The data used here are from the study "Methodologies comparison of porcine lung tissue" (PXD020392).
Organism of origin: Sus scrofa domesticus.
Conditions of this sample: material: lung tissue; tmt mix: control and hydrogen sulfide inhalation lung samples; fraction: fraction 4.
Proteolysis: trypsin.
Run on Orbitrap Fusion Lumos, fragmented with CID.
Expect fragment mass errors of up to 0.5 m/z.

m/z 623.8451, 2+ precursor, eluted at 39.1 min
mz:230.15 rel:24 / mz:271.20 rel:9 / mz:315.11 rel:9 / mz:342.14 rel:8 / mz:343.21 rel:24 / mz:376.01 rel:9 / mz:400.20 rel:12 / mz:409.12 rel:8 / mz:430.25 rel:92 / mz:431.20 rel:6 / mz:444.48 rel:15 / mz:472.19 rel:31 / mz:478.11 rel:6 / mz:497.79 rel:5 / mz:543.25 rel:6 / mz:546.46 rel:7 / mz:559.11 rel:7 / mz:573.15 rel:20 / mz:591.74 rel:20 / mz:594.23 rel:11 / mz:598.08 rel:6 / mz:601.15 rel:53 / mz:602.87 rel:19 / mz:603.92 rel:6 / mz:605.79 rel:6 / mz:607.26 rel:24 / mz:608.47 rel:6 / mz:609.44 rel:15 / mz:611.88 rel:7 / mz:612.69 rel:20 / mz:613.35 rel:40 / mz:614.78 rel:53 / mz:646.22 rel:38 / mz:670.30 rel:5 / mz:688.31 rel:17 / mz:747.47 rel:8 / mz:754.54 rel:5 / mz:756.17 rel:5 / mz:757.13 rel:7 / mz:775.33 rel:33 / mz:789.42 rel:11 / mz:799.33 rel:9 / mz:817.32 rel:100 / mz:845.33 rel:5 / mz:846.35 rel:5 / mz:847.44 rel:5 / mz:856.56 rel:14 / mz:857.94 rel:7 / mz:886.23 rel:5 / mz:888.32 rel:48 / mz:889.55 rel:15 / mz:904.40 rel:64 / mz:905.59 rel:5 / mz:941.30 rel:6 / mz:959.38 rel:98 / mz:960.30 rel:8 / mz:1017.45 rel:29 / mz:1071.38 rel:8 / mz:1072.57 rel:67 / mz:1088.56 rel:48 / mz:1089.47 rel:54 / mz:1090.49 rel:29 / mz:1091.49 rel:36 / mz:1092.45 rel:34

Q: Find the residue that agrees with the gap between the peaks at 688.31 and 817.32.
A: The residue mass of glutamate (E) is 129.04, which matches the gap of 129.01.

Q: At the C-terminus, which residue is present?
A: R, arginine.

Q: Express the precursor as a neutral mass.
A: By the relation M = (m/z − 1.00728) × 2, M is 1245.676 Da.

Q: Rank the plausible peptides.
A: (tmt)-LEESEAALR
Probability correct: 0.99
Not ruled out: none

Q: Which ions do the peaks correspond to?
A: 271.20 (y5-18^2 or y2-17) | 315.11 (a1) | 342.14 (y3-17) | 343.21 (b1) | 430.25 (y4) | 431.20 (y4 isotope) | 472.19 (b2) | 559.11 (y5) | 573.15 (a3) | 601.15 (b3) | 614.78 (precursor-18^2) | 646.22 (y6) | 670.30 (b4-18) | 688.31 (b4) | 775.33 (y7) | 799.33 (b5-18) | 817.32 (b5) | 888.32 (b6) | 904.40 (y8) | 905.59 (y8 isotope) | 941.30 (b7-18) | 959.38 (b7) | 960.30 (b7 isotope) | 1072.57 (b8)

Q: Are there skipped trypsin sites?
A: Count: 0.